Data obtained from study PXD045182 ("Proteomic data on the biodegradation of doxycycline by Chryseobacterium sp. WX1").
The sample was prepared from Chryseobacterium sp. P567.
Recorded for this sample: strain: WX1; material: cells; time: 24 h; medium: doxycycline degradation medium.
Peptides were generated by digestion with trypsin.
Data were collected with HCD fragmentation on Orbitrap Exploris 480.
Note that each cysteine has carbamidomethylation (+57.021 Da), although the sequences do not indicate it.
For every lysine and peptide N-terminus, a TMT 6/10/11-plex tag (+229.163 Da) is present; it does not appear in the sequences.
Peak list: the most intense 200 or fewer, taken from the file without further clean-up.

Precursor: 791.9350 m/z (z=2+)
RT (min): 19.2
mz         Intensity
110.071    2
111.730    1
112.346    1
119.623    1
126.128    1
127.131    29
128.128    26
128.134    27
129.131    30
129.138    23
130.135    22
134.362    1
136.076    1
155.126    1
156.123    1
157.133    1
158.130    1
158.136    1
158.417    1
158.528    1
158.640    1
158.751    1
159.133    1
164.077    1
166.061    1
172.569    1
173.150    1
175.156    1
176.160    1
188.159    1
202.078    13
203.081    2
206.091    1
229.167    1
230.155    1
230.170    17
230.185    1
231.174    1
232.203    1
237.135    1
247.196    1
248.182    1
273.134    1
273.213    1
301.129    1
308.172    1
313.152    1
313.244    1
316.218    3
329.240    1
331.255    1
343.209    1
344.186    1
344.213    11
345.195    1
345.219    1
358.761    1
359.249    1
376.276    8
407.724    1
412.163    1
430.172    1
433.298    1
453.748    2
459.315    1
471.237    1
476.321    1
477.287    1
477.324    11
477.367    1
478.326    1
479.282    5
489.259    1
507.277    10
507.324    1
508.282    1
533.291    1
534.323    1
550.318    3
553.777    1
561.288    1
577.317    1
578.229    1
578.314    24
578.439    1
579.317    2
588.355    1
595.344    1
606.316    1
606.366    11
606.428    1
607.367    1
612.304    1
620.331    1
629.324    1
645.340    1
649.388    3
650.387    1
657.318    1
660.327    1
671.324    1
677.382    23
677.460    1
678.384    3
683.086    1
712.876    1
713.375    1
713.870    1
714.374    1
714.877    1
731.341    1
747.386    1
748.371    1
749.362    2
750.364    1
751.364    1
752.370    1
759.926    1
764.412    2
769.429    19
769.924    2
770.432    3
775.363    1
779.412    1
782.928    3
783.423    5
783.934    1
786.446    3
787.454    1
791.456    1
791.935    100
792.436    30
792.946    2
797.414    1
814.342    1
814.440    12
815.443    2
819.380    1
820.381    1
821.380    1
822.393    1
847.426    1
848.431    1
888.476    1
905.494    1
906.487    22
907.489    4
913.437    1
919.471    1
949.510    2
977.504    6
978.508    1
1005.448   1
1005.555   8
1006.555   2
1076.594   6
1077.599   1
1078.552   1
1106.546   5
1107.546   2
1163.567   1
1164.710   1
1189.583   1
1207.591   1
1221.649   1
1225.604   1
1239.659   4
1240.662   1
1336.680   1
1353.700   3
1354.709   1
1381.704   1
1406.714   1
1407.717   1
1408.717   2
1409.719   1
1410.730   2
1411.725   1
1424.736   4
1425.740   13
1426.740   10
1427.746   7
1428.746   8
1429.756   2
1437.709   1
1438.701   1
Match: NYAVHYETK
Estimated confidence: confident
Competing matches: none close
Modifications: only the fixed ones
Formula: C67[13C]8H113N15[15N]2O20
Monoisotopic mass: 1581.8557 Da
Intensity explained: 82%
Bond coverage: 8 of 8
Neutral mass: 1581.855 Da
Residues the ladder does not order: none
Annotation:
imm H 110.071
reporter ion 126.128
reporter ion 127.131
reporter ion 128.128
reporter ion 128.134
reporter ion 129.131
reporter ion 129.138
reporter ion 130.135
imm Y 136.076
cleaved tag 230.170
cleaved tag isotope 231.174
internal-VH 237.135
internal-HY-CO 273.134
internal-HY 301.129
internal-AVH 308.172
a1 316.218
b1 344.213
b1 isotope 345.219
y1-NH3 359.249
y1 376.276
b5++ 407.724
internal-HYE-H2O 412.163
internal-HYE 430.172
y5++ 453.748
y2-H2O 459.315
internal-YAVH 471.237
y2 477.324
y2 isotope 478.326
a2 479.282
b6++ 489.259
b2 507.277
b2 isotope 508.282
a3 550.318
b7++ 553.777
b3-NH3 561.288
b3 578.314
b3 isotope 579.317
y3-H2O 588.355
y3 606.366
y3 isotope 607.367
y8++ 620.331
a4 649.388
a4 isotope 650.387
b4 677.382
b4 isotope 678.384
y4 769.429
y4 isotope 770.432
parent-H2O++ 782.928
parent-NH3++ 783.423
a5 786.446
a5 isotope 787.454
parent++ 791.935
parent++ isotope 792.436
b5-NH3 797.414
b5 814.440
b5 isotope 815.443
y5-H2O 888.476
y5 906.487
y5 isotope 907.489
a6 949.510
b6 977.504
b6 isotope 978.508
y6 1005.555
y6 isotope 1006.555
y7 1076.594
y7 isotope 1077.599
a7 1078.552
b7 1106.546
b7 isotope 1107.546
b8-H2O 1189.583
b8 1207.591
y8-H2O 1221.649
y8 1239.659
y8 isotope 1240.662